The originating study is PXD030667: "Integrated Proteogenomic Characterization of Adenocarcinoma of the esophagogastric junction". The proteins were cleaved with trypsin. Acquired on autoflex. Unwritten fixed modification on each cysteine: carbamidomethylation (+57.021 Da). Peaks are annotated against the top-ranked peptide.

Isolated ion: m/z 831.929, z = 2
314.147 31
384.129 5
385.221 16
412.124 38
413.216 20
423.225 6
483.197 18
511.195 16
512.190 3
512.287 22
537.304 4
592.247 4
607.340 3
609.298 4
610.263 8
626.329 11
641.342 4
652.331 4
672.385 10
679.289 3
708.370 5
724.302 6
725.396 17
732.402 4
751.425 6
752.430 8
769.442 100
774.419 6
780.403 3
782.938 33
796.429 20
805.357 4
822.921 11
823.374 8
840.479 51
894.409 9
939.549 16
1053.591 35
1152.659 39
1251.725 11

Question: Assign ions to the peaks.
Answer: 672.385: y6 | 769.442: y7 +P | 385.221: y7^2 | 840.479: y8 +A | 939.549: y9 +V | 1053.591: y10 +N | 1152.659: y11 +V | 1251.725: y12 +V | 412.124: b3 +S[+79.9663]PF | 511.195: b4 +V | 610.263: b5 +V | 724.302: b6 +N | 823.374: b7 +V | 894.409: b8 +A | 751.425: y7-18 | 314.147: b3-98 | 413.216: b4-98 | 512.287: b5-98 | 592.247: b5-18 | 626.329: b6-98 | 725.396: b7-98 | 805.357: b7-18 | 796.429: b8-98 | 384.129: a3 | 483.197: a4 | 782.938: parent-98^2 | 822.921: parent-18^2 | 423.225: int(PPLD)

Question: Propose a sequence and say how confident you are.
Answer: S[+79.9663]PFVVNVAPPLDLSK
Certainty: firm, 99%

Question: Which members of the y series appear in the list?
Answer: y6, y7, y8, y9, y10, y11 and y12.

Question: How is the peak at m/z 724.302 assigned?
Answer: m/z 724.302 corresponds to b6, i.e. the first 6 residues (SPFVVN), charge 1+.

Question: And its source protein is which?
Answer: Filamin-C (FLNC, Q14315), residues 954 to 968.

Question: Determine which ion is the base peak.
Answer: m/z 769.442: y7, the last 7 residues (PPLDLSK), charge 1+.